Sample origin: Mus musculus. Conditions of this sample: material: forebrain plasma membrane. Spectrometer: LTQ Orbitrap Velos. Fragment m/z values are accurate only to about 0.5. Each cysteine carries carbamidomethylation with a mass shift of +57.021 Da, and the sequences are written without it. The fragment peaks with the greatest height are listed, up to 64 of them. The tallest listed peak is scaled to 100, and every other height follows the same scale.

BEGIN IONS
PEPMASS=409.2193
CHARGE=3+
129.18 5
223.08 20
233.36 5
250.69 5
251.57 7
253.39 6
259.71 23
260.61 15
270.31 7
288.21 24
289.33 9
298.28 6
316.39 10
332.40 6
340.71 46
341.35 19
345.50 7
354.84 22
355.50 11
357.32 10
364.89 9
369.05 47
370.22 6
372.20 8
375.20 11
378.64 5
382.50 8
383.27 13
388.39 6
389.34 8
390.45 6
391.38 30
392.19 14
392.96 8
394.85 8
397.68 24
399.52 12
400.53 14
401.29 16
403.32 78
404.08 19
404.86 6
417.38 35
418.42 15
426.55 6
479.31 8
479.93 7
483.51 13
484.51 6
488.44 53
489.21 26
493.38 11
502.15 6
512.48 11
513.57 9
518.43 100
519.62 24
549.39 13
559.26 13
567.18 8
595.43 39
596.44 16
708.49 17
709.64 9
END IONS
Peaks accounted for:
* 259.71 = b4^2
* 270.31 = y2-H2O
* 288.21 = y2
* 298.28 = y5^2
* 316.39 = b5^2
* 354.84 = y6^2
* 389.34 = y7-H3PO4^2
* 403.32 = p-H2O^3
* 518.43 = b4
* 519.62 = b4 13C
* 595.43 = y5
* 596.44 = y5 13C
* 708.49 = y6
* 709.64 = y6 13C
Candidates, best first:
1) HRGS(+79.97)LLHGLR [50%]
2) another sequence or form [50%]
Measured neutral mass: 1224.636 Da